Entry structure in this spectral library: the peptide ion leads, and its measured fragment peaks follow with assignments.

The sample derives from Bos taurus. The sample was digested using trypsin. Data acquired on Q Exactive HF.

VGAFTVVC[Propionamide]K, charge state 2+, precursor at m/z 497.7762
70.066	251	?
72.081	767	immonium V
84.081	64	immonium K-17
86.097	999	?
100.076	39	?
120.081	146	immonium F
129.102	172	a2
130.086	69	y1-17
136.076	487	?
147.044	42	?
147.113	140	y1
157.097	368	b2
183.113	69	?
191.118	61	?
199.180	415	?
227.175	182	?
228.134	206	b3
233.128	45	?
258.143	67	?
276.158	76	?
321.159	271	y2
333.192	64	?
347.207	59	?
367.235	47	?
410.721	38	y7-18^2
415.705	265	?
420.227	161	y3
458.238	38	b5-18
519.296	105	y4
554.244	85	?
618.325	60	?
620.342	208	y5
669.271	88	?
733.352	78	?
767.413	95	y6
768.335	193	?
830.397	64	?
838.444	41	y7
881.421	63	?
895.471	108	y8
Confidence in the match: 90%

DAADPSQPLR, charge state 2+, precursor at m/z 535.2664
74.060	183	?
86.096	140	immonium L/I
129.066	59	?
129.102	65	?
141.065	59	?
159.076	559	a2
173.092	60	?
175.118	191	y1
185.092	64	int. PS
187.071	947	b2
209.092	119	?
213.086	100	int. DP
227.102	207	?
240.098	143	b3-18
242.112	90	?
258.108	244	b3
298.139	58	?
328.180	350	?
349.149	75	?
349.201	429	y6^2
363.698	110	?
373.133	134	b4
385.255	188	y3
414.218	65	?
456.229	81	?
467.738	83	?
468.241	98	?
513.316	55	y4
516.312	110	?
526.794	322	?
586.329	359	?
600.348	105	y5
615.382	100	?
655.348	109	?
697.397	999	y6
726.392	125	?
743.432	60	?
812.429	128	y7
814.476	137	?
883.460	82	y8
Confidence in the match: 99%